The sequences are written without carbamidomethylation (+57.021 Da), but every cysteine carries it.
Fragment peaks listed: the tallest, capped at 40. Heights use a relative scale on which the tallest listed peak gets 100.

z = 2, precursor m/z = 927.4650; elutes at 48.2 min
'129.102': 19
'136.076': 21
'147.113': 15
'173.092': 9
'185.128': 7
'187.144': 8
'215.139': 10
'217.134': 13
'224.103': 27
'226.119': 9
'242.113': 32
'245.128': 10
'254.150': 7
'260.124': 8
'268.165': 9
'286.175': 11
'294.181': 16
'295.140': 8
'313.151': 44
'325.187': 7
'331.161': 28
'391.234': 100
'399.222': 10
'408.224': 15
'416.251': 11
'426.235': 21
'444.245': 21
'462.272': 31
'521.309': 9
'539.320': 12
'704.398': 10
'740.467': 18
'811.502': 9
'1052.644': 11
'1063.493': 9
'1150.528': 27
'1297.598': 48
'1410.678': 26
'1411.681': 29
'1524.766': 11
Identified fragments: {"147.113": "y1", "294.181": "y2", "391.234": "y3", "462.272": "y4", "1063.493": "y9", "1297.598": "y11", "1410.678": "y12", "260.124": "b3", "331.161": "b4", "444.245": "b5", "704.398": "b7", "1150.528": "b11", "129.102": "y1-H2O", "242.113": "b3-H2O", "313.151": "b4-H2O", "426.235": "b5-H2O", "539.320": "b6-H2O", "416.251": "a5", "173.092": "internal TA", "185.128": "internal AL", "217.134": "internal PF-CO", "245.128": "internal PF", "268.165": "internal TAL-H2O", "286.175": "internal TAL", "1411.681": "y12 M+1"}
Interpretation: GTTALLFSN[Deamidated]EDELAPFK - probable
PTMs: deamidation on N9
Chemical formula: C84H128N18O29
Precursor mass error: +3.2 ppm
Explained intensity: 76%
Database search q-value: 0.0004
Protein match: Large ribosomal subunit protein uL10 (rplJ, B5Y932)
Location: 78-94
Residues whose order the peaks leave open: G1-T3, N9-D11, E12-L13

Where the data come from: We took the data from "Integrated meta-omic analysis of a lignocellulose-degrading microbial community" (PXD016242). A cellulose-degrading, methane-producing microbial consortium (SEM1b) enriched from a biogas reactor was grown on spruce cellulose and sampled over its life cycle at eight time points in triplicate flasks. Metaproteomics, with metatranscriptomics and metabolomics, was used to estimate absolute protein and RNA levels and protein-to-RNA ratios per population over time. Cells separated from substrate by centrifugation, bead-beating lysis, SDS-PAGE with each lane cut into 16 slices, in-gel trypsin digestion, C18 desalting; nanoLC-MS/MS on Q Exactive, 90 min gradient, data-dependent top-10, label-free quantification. Conditions of this sample: organism: SEM1b microbial consortium (Ruminiclostridium thermocellum, Coprothermobacter proteolyticus, Methanothermobacter thermautotrophicus and others); material: cells from culture; medium: spruce cellulose medium; time: 13 h. The protein sample was treated with trypsin for digestion. MS/MS on Q Exactive, fragmentation by HCD.